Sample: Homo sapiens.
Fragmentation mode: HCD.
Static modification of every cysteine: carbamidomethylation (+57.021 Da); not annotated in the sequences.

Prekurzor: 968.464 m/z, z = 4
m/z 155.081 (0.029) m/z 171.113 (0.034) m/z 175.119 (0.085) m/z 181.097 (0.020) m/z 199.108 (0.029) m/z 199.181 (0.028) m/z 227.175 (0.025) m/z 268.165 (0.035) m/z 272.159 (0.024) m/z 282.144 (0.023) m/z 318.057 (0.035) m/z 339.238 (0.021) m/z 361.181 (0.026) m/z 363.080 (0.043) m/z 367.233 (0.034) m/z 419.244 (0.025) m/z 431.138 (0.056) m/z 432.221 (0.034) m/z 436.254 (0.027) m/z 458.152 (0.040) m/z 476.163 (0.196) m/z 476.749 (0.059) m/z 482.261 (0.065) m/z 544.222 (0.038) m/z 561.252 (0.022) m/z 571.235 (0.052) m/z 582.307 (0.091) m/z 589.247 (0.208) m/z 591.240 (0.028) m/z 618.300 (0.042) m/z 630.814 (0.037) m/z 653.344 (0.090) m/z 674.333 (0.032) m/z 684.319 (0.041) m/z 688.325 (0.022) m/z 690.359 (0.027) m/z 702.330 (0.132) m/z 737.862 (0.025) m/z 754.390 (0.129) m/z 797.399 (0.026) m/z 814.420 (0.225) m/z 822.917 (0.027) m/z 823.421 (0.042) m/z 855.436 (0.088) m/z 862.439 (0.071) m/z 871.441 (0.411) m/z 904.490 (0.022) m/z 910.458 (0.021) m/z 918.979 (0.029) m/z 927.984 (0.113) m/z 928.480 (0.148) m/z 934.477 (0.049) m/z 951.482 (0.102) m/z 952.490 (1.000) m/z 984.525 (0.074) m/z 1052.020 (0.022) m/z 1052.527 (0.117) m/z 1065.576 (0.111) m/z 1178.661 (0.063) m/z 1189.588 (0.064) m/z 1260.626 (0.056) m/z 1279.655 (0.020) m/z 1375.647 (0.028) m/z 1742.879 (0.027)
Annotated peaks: [(175.119, "y1 +R"), (361.181, "y3 +GE"), (181.097, "y3 2+"), (432.221, "y4 +A"), (618.300, "y5 +W"), (814.420, "y7 +PV"), (951.482, "y8 +H"), (1052.527, "y9 +T"), (1189.588, "y10 +H"), (1260.626, "y11 +A"), (630.814, "y11 2+"), (1375.647, "y12 +D"), (688.325, "y12 2+"), (737.862, "y13 2+ +V"), (822.917, "y15 2+ +GL"), (871.441, "y16 2+ +P"), (927.984, "y17 2+ +L"), (984.525, "y18 2+ +I"), (797.399, "y7-NH3"), (862.439, "y16-H2O 2+"), (918.979, "y17-H2O 2+"), (268.165, "internal LPG"), (367.233, "internal PGLV"), (482.261, "internal PGLVD"), (823.421, "y15 2+ 13C"), (928.480, "y17 2+ 13C")]
Best match: (carb)-FSGETFEEIIDCSGKCILPGLVDAHTHPVWAGER
Certainty: 0.90
Mods: carbamylation on the N-terminus | Calculated monoisotopic mass: 3869.8141 Da | Share of listed intensity explained: 40% | Cleavages seen: 15 of 33 | Taxon: Homo sapiens | Precursor neutral mass: 3869.827 Da